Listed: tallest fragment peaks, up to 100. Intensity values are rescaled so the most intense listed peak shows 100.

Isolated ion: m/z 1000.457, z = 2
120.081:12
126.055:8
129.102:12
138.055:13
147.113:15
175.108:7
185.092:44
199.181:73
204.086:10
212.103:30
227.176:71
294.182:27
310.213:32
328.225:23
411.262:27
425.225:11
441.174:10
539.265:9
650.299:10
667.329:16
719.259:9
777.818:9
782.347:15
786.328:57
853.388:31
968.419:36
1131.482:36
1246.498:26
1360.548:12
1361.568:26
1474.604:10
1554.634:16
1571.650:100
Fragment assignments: y1+ +K 147.113, y2+ +F 294.182, y3+ +M 425.225, y4+ +N 539.265, y5+ +Q 667.329, y6+ +D 782.347, y7+ +A 853.388, y8+ +D 968.419, y9+ +Y 1131.482, y10+ +D 1246.498, y11+ +N 1360.548, y12+ +N 1474.604, y13+ +P 1571.650, y13++ 786.328, b2+ +LL 227.176, b3+ +T 328.225, y1-H2O+ 129.102, y5-NH3+ 650.299, y13-NH3+ 1554.634, y13-NH3++ 777.818, b3-H2O+ 310.213, b4-H2O+ 411.262, a2+ 199.181, int(PN) 212.103, int(PNND) 441.174, F immonium 120.081
Proposed peptide: LLTTPNNDYDADQNMFK (prob. 0.99)
Modified residues: none
Chemical formula: C86H130N22O31S
Monoisotopic mass: 1998.8993 Da
Backbone bonds with an ion: 15 of 16
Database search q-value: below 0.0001
Neutral mass: 1998.899 Da
Order not shown by the fragments: none

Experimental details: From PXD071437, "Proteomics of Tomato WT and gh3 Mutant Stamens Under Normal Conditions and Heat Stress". The analysed material came from Solanum lycopersicum. The sample: strain: Micro-Tom; material: stamens from 10 mm floral buds. Digestion: trypsin. Note that the instrument was Q Exactive.